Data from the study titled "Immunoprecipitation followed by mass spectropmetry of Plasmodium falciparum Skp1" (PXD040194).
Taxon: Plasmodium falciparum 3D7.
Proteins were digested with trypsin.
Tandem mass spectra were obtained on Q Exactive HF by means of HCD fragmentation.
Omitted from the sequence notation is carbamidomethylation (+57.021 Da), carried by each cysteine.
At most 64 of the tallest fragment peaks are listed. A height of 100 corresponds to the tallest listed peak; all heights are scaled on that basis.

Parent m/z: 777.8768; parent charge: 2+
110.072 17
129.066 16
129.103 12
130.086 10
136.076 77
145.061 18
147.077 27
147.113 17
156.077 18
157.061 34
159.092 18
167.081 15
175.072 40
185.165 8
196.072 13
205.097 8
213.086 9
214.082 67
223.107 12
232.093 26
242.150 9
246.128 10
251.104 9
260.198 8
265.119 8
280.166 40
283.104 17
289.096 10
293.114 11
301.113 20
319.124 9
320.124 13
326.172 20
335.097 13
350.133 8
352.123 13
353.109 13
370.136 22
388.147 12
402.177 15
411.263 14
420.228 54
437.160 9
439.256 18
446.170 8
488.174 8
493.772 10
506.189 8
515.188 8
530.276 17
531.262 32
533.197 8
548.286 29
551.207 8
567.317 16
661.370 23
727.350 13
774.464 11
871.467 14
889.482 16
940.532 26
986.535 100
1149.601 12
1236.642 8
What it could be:
#1 SSGSSYPS[Formyl]LLQCLK | 90%
Mods: formylation on S8 | Monoisotopic mass: 1553.7396 Da | Mass error: -0.3 ppm | Explained intensity: 67% | From protein: Trypsin (P00761) | Protein positions: 134-147 | Precursor neutral mass: 1553.739 Da | Order not shown by the fragments: S8-L9
Fragment assignments: 129.103 y1-H2O, 130.086 y1-NH3, 136.076 immonium Y, 145.061 internal-SG, 147.077 a2, 147.113 y1, 157.061 b2-H2O, 175.072 b2, 213.086 internal-PS[Formyl], 214.082 b3-H2O, 223.107 internal-SY-CO, 232.093 b3, 242.150 internal-LQ, 251.104 internal-SY, 260.198 y2, 289.096 internal-QC, 301.113 b4-H2O, 319.124 b4, 326.172 internal-PS[Formyl]L, 388.147 b5-H2O, 420.228 y3, 439.256 internal-PS[Formyl]LL, 493.772 y8++, 530.276 y4-H2O, 531.262 y4-NH3, 548.286 y4, 551.207 b6-H2O, 567.317 internal-PS[Formyl]LLQ, 661.370 y5, 727.350 internal-PS[Formyl]LLQC, 871.467 y7-H2O, 889.482 y7, 986.535 y8, 1149.601 y9, 1236.642 y10